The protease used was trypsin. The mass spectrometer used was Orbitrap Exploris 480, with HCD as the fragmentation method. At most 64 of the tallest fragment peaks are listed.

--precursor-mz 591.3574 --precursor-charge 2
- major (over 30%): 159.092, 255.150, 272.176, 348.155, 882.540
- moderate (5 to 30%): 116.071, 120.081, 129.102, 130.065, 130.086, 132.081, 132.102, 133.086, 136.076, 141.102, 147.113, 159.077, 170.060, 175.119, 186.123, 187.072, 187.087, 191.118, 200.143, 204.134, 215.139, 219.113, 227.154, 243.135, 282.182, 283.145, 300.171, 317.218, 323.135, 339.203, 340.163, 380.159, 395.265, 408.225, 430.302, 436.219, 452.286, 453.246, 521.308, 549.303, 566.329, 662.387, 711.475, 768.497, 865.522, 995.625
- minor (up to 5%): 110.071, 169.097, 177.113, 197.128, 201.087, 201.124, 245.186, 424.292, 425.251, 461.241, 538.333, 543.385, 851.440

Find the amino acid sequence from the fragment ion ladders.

Given a precursor m/z of 591.3574 and a charge of 2+, the neutral mass equals 1180.700 Da.

y ions read from the C-terminal end; the starting point is water plus a proton (19.018):
y1 147.113: +128.095 = K
y2 204.134: +57.021 = G
y3 317.218: +113.084 = L/I
y4 430.302: +113.084 = L/I
y5 543.385: +113.083 = L/I
y7 711.475: +168.090 = tentatively A + P, order unknown
y8 768.497: +57.022 = G
y9 882.540: +114.043 = N
y10 995.625: +113.085 = L/I
The gap from the last y ion to the whole peptide (MH+) is 186.08, which corresponds to W

Combined: WLNG[gap 168.090]LLLGK. These steps give only the mass of each gap. Leu and Ile weigh the same, so both are written L.

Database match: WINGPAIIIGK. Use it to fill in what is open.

PA accounts for the 168.090 gap (calc. 168.090).
The peptide's calculated mass is 1180.697 Da.

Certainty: high, 99%
Peak identities: 129.102: y1-H2O; 130.086: y1-NH3; 147.113: y1; 159.092: immonium W; 186.123: y2-H2O; 204.134: y2; 272.176: a2; 282.182: int. PAI; 300.171: b2; 317.218: y3; 339.203: int. GPAI; 340.163: int. NGPA; 395.265: int. PAII; 430.302: y4; 543.385: y5; 711.475: y7; 768.497: y8; 865.522: y9-NH3; 882.540: y9; 995.625: y10